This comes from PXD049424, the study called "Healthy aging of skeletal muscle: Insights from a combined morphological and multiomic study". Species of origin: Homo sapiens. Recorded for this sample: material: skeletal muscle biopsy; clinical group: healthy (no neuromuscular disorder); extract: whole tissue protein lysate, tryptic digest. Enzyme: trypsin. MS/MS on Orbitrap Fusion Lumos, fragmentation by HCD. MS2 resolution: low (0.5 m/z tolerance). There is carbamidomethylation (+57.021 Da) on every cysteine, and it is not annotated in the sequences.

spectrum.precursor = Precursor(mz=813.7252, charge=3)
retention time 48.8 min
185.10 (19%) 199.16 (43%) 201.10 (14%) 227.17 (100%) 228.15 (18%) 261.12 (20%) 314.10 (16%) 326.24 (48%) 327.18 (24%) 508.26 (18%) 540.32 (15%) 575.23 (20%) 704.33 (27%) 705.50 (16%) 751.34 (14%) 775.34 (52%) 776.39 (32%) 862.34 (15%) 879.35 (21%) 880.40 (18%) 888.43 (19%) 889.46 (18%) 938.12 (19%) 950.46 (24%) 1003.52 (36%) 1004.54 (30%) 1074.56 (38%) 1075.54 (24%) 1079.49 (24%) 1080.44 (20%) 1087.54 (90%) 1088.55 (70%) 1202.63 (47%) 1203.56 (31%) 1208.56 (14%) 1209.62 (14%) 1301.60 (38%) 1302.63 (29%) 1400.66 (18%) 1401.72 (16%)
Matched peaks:
y2: 261.12
y5: 575.23
y6: 704.33
y7: 775.34
y8: 888.43
y9: 1003.52
y10: 1074.56
b4: 508.26
b7: 879.35
b8: 950.46
b9: 1079.49
b9^2: 540.32
b10: 1208.56
b7-NH3: 862.34
y6 isotope: 705.50
y10 isotope: 1075.54
b9 isotope: 1080.44
Candidate peptides:
1) LQHELEEAEER[Deamidated]ADIAESQVNK (confidence 99%)
Error: -1.0 ppm; Matched intensity: 34%; Bond coverage: 12 of 20; Order not shown by the fragments: L1-E4, L5-E7, S17-V19, N20-K21